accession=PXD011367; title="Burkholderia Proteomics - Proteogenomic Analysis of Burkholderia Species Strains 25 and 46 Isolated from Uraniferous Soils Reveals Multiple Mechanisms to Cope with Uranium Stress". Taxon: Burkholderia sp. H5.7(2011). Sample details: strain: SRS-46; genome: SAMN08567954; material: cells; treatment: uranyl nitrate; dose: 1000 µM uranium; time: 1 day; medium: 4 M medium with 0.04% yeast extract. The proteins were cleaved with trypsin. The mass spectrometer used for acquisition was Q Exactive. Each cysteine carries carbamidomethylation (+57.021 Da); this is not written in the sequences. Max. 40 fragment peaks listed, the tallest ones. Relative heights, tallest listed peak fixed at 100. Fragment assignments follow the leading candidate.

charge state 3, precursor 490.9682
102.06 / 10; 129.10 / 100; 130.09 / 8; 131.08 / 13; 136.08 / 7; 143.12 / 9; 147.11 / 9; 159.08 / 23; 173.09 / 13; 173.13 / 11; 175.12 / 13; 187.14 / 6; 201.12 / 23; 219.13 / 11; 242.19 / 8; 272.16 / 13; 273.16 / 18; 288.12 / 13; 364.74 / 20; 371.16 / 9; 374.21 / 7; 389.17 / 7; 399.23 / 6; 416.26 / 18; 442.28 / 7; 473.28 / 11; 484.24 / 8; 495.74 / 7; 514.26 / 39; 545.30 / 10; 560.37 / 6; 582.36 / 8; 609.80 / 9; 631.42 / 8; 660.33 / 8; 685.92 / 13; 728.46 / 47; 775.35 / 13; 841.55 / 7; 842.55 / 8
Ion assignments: 147.11 [y1], 560.37 [y5], 728.46 [y7], 364.74 [y7++], 841.55 [y8], 159.08 [b2], 288.12 [b3], 389.17 [b4], 129.10 [y1-H2O], 130.09 [y1-NH3], 371.16 [b4-H2O], 484.24 [b5-H2O], 131.08 [a2], 582.36 [internal-PAAK(+14.02)TV], 102.06 [imm E]
Candidate sequences:
1. TGETIKIPAAK(+14.02)TVK (0.85)
PTMs: methylation on K11
Chemical formula: C66H119N17O20
Calculated monoisotopic mass: 1469.8817 Da
Mass error: +0.7 ppm
Source protein: Bacterial DNA-binding family protein (hupB, A0A081V8L5)
Position in protein: 65-78
Measured neutral mass: 1469.883 Da